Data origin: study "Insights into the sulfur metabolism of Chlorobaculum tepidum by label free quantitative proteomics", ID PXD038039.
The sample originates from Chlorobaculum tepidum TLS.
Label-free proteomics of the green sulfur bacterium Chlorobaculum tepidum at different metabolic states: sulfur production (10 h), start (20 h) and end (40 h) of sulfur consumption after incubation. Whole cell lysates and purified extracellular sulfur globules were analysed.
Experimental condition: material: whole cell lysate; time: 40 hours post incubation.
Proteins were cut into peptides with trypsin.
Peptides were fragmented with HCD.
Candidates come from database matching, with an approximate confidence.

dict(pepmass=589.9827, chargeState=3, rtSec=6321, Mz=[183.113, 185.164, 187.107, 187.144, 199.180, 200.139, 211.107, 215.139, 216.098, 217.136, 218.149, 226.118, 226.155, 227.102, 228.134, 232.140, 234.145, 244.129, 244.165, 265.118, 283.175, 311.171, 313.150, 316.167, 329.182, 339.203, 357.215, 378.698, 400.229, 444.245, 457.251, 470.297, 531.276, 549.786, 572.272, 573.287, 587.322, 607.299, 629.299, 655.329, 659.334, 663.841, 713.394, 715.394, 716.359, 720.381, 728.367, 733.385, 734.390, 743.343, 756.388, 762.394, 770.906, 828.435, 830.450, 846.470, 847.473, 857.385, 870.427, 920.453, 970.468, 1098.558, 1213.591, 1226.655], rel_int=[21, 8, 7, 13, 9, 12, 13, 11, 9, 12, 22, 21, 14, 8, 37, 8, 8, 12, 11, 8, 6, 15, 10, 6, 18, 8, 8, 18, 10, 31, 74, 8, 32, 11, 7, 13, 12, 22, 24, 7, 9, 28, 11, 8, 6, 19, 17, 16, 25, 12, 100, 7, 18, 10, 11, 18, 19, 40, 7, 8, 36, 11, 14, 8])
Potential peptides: {"LNTLLDKLNNGDGPAGR": "firm"}
Elemental formula: C74H126N24O26; Calculated monoisotopic mass: 1766.9275 Da; Bond coverage: 13 of 16; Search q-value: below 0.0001; Protein's organism: Chlorobaculum tepidum; Precursor neutral mass: 1766.926 Da
Peak identities:
457.251,y5
857.385,y9
228.134,b2
970.468,y10
663.841,y13^2
629.299,y7
607.299,y12^2
226.118,internal GPA
720.381,y14^2
770.906,y15^2
329.182,b3
733.385,b14^2
311.171,b3-H2O
1213.591,y12
211.107,b2-NH3
187.144,internal TL-CO
244.129,internal DK
200.139,a2
743.343,y8
549.786,y11^2
1098.558,y11
215.139,internal TL
400.229,y4
216.098,internal NT
470.297,internal LLDK
232.140,y2
357.215,internal LDK
655.329,y13-NH3^2
762.394,y15-NH3^2
Apparently also in the isolation window: YKDVLNLYPQSPEAK/3 at m/z 588.98, with y2 218.149, y4 444.245, y5 531.276, y6 659.334, y7 756.388, b7 846.470